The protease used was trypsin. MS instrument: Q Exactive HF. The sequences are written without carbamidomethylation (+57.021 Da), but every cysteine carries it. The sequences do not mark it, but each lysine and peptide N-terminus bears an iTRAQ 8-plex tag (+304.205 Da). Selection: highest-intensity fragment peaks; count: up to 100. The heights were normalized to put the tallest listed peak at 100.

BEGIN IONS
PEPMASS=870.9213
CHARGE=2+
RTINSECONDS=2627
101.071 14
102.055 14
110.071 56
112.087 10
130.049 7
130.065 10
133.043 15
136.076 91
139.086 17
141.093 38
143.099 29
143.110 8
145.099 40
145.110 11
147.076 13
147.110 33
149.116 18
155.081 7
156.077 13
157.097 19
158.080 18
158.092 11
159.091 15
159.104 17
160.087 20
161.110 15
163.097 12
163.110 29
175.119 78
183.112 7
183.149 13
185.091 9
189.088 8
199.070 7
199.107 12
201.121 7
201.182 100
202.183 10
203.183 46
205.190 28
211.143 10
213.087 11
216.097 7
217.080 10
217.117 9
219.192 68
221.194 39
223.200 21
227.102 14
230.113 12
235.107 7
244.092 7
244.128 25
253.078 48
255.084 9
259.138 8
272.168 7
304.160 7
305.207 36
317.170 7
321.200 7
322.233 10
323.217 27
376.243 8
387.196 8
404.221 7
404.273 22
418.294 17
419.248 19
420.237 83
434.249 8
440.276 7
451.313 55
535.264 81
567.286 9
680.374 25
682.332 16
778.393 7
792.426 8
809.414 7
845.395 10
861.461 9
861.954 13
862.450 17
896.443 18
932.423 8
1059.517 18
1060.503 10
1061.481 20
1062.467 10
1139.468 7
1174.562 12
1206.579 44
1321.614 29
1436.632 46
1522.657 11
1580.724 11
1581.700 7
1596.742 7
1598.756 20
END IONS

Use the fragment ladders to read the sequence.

Neutral mass 1739.828 Da (precursor m/z 870.9213, 2+).

The y-ion series, read from the C-terminus, with a start of 19.018 (water plus a proton):
y1 175.119: +156.101 = R
y3 404.221: +229.102 = a gap consistent with Q + T
y4 567.286: +163.065 = Y
y5 680.374: +113.088 = L/I
y6 809.414: +129.040 = E
y7 896.443: +87.029 = S
y8 1059.517: +163.074 = Y
y9 1206.579: +147.062 = F
y10 1321.614: +115.035 = D
Difference between MH+ and the last y ion: 419.22 = D with the terminal +304.21

The b series is read from the N-terminus and starts from a proton (1.007):
b1 420.237: +419.230 = D with the terminal +304.21
b2 535.264: +115.027 = D
b3 682.332: +147.068 = F
b4 845.395: +163.063 = Y
b5 932.423: +87.028 = S
b6 1061.481: +129.058 = E
b7 1174.562: +113.081 = L/I

Partial sequence: DDFYSELY<gap 229.102>R. L stands for leucine or isoleucine, which have the same mass.

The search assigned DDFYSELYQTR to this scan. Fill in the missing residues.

- QT: calculated 229.106, observed 229.102
The peptide's calculated mass is 1739.831 Da.

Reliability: confident, 99%
Annotation: 136.076 is imm. Y; 420.237 is b1; 535.264 is b2; 175.119 is y1; 1206.579 is y9; 1321.614 is y10; 680.374 is y5; 1061.481 is b6; 896.443 is y7; 1059.517 is y8; 682.332 is b3; 101.071 is imm. Q; 102.055 is imm. E; 1174.562 is b7; 158.092 is y1-NH3; 845.395 is b4; 112.087 is imm. R-NH3; 567.286 is y4; 259.138 is y2-NH3; 387.196 is y3-NH3; 932.423 is b5; 809.414 is y6; 404.221 is y3